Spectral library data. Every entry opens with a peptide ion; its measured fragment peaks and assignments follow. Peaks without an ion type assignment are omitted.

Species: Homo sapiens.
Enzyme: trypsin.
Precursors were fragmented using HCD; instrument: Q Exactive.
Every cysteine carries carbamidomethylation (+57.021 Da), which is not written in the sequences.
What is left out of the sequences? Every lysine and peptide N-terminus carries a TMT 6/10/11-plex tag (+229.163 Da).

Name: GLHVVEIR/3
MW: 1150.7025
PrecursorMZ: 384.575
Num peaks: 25
158.092 14 y1-NH3
171.149 7 internal VV-CO
175.119 32 y1
199.144 5 internal VV
201.123 4 internal VE-CO
229.118 9 internal VE
230.170 24 whole tag
259.197 6 a1
269.171 21 b3(2+)
271.176 14 y2-NH3
287.192 49 b1
288.203 49 y2
318.705 2 b4(2+)
328.186 3 internal VVE
372.281 53 a2
399.235 2 y3-H2O
400.219 2 y3-NH3
400.276 100 b2
417.245 11 y3
498.309 1 y4-H2O
499.286 1 y4-NH3
509.340 19 a3
516.314 42 y4
537.335 33 b3
615.383 19 y5
Confidence: secure